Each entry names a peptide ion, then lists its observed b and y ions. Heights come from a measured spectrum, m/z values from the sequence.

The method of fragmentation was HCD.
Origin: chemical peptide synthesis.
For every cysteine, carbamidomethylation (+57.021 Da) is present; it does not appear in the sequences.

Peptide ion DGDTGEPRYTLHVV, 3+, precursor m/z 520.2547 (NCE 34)
<peaks>
118.086 | 33% y1+
173.056 | 100% b2+
217.155 | 44% y2+
288.083 | 50% b3+
354.214 | 30% y3+
389.130 | 12% b4+
444.259 | 3% y7++
467.298 | 4% y4+
492.785 | 84% y8++
557.306 | 10% y9++
585.817 | 82% y10++
636.341 | 47% y11++
693.854 | 17% y12++
722.365 | 11% y13++
731.409 | 2% y6+
984.562 | 8% y8+
</peaks>

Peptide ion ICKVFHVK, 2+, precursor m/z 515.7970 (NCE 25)
<peaks>
147.113 | 18% y1+
246.181 | 14% y2+
274.122 | 52% b2+
379.240 | 2% y6++
383.240 | 9% y3+
393.210 | 4% b6++
402.217 | 7% b3+
442.744 | 12% b7++
459.255 | 100% y7++
501.285 | 10% b4+
530.309 | 22% y4+
629.377 | 34% y5+
648.354 | 2% b5+
757.472 | 86% y6+
785.413 | 14% b6+
884.481 | 19% b7+
917.503 | 18% y7+
</peaks>

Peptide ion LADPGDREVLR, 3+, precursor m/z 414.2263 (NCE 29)
<peaks>
175.119 | 3% y1+
185.128 | 4% b2+
288.203 | 1% y2+
300.155 | 1% b3+
336.711 | 4% y5++
387.271 | 1% y3+
394.225 | 1% y6++
422.735 | 2% y7++
454.230 | 1% b5+
471.262 | 100% y8++
516.314 | 1% y4+
528.775 | 5% y9++
533.780 | 1% b10++
564.294 | 9% y10++
953.469 | 1% b9+
</peaks>

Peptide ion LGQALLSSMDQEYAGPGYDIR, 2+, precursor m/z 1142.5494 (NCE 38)
<peaks>
171.113 | 4% b2+
175.119 | 26% y1+
288.203 | 100% y2+
299.171 | 30% b3+
370.208 | 19% b4+
483.293 | 9% b5+
720.367 | 10% y6+
777.389 | 20% y7+
848.426 | 11% y8+
1011.489 | 14% y9+
1268.591 | 13% y11+
1383.618 | 7% y12+
1514.658 | 5% y13+
1601.690 | 6% y14+
1688.722 | 15% y15+
</peaks>

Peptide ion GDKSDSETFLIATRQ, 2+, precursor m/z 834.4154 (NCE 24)
<peaks>
147.076 | 2% y1+
173.056 | 1% b2+
301.151 | 12% b3+
303.178 | 12% y2+
388.183 | 16% b4+
404.225 | 23% y3+
475.262 | 100% y4+
503.210 | 33% b5+
588.346 | 40% y5+
590.242 | 9% b6+
701.430 | 31% y6+
719.284 | 17% b7+
748.391 | 57% y13++
761.381 | 37% b14++
805.905 | 5% y14++
820.332 | 12% b8+
848.499 | 28% y7+
949.547 | 32% y8+
967.400 | 11% b9+
1078.589 | 15% y9+
1080.484 | 18% b10+
1165.621 | 28% y10+
1193.568 | 34% b11+
1264.606 | 8% b12+
1280.648 | 21% y11+
1365.653 | 3% b13+
1367.680 | 40% y12+
1521.754 | 1% b14+
</peaks>

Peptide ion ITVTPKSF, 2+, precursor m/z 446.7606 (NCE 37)
<peaks>
166.086 | 8% y1+
215.139 | 26% b2+
239.637 | 1% y4++
253.118 | 7% y2+
290.160 | 1% y5++
381.213 | 33% y3+
478.266 | 100% y4+
579.314 | 34% y5+
678.382 | 5% y6+
779.430 | 8% y7+
</peaks>

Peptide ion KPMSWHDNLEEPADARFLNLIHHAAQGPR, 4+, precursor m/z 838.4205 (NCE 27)
<peaks>
175.119 | 11% y1+
226.155 | 16% b2+
368.696 | 77% y7++
437.226 | 93% y8++
493.768 | 9% y9++
498.721 | 26% b8++
528.289 | 27% y5+
555.263 | 12% b9++
567.653 | 100% y15+++
599.326 | 65% y6+
619.785 | 25% b10++
630.307 | 10% b5+
662.026 | 73% y18+++
684.306 | 29% b11++
705.040 | 22% y19+++
736.385 | 78% y7+
751.357 | 14% b19+++
789.051 | 21% b20+++
823.763 | 23% y22+++
850.976 | 22% y15++
872.432 | 12% b22+++
873.444 | 69% y8+
882.393 | 18% b7+
907.792 | 34% y24+++
992.535 | 55% y18++
1042.509 | 20% y27+++
1057.056 | 17% y19++
1074.860 | 16% y28+++
1121.577 | 20% y20++
1126.531 | 14% b19++
1183.073 | 20% b20++
1239.615 | 40% b21++
1308.145 | 23% b22++
1367.605 | 17% b11+
</peaks>

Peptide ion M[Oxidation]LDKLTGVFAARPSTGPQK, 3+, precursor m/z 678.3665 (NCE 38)
<peaks>
147.113 | 100% y1+
261.127 | 71% b2+
275.171 | 12% y2+
372.224 | 33% y3+
376.154 | 48% b3+
388.205 | 7% b7++
429.246 | 10% y4+
504.249 | 11% b4+
506.780 | 9% y10++
530.293 | 12% y5+
580.315 | 37% y11++
617.325 | 25% y6+
617.333 | 25% b5+
658.359 | 38% y13++
708.883 | 89% y14++
708.887 | 89% b13++
714.378 | 38% y7+
752.403 | 12% b14++
765.425 | 43% y15++
775.402 | 20% b7+
829.473 | 15% y16++
831.438 | 40% b16++
874.470 | 11% b8+
886.986 | 19% y17++
941.516 | 39% y9+
1012.553 | 43% y10+
1159.622 | 53% y11+
1258.690 | 14% y12+
1315.712 | 25% y13+
1416.759 | 31% y14+
1416.767 | 31% b13+
</peaks>

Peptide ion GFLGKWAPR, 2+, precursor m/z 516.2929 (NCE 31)
<peaks>
175.119 | 5% y1+
205.097 | 30% b2+
272.172 | 13% y2+
318.181 | 9% b3+
329.195 | 8% y5++
343.209 | 24% y3+
357.706 | 21% y6++
375.203 | 4% b4+
414.248 | 46% y7++
487.782 | 10% y8++
503.298 | 1% b5+
529.288 | 82% y4+
657.383 | 18% y5+
689.377 | 4% b6+
714.405 | 100% y6+
760.414 | 4% b7+
827.489 | 33% y7+
</peaks>